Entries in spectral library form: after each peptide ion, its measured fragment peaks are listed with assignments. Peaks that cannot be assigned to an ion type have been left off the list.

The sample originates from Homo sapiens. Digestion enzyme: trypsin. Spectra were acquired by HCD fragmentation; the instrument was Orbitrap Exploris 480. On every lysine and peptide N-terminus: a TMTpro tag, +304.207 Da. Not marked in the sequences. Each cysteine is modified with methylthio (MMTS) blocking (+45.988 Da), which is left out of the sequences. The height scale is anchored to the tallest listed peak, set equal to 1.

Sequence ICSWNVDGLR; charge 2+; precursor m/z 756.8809
112.087:0.05 = imm. R-NH3
143.118:0.09 = int GL-CO
158.093:0.09 = y1-NH3+
159.092:0.11 = imm. W
171.113:0.05 = int GL
175.119:0.46 = y1+
301.129:0.03 = int WN
305.214:0.19 = whole tag
328.198:0.04 = y3-NH3+
345.225:1.00 = y3+
388.164:0.04 = int SWN
390.304:0.20 = a1+
418.299:0.44 = b1+
443.226:0.04 = y4-NH3+
460.252:0.03 = y4+
567.296:0.05 = b2+
654.328:0.09 = b3+
673.359:0.03 = y6+
812.413:0.05 = a4+
840.407:0.05 = b4+
859.445:0.04 = y7+
954.452:0.06 = b5+
1095.474:0.07 = y9+
Probability correct: 99%

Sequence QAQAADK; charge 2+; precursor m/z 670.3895
305.215:0.80 = whole tag
405.279:0.32 = a1+
433.273:0.95 = b1+
451.321:1.00 = y1+
476.315:0.17 = a2+
504.310:0.58 = b2+
566.347:0.26 = y2+
604.373:0.21 = a3+
632.368:0.53 = b3+
637.385:0.41 = y3+
703.405:0.18 = b4+
708.422:0.35 = y4+
774.443:0.24 = b5+
836.482:0.16 = y5+
889.469:0.27 = b6+
907.518:0.36 = y6+
Probability correct: 99%

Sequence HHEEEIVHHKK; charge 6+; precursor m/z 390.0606
110.071:1.00 = imm. H
237.135:0.05 = int VH
267.109:0.03 = int HE
275.125:0.04 = int HH
290.170:0.08 = b2++
305.215:0.24 = whole tag
354.691:0.06 = b3++
414.279:0.07 = a1+
419.213:0.08 = b4++
442.273:0.22 = b1+
442.313:0.07 = y2++
451.320:0.18 = y1+
483.733:0.04 = b5++
510.845:0.06 = y3++
579.334:0.02 = b2+
Probability correct: 99%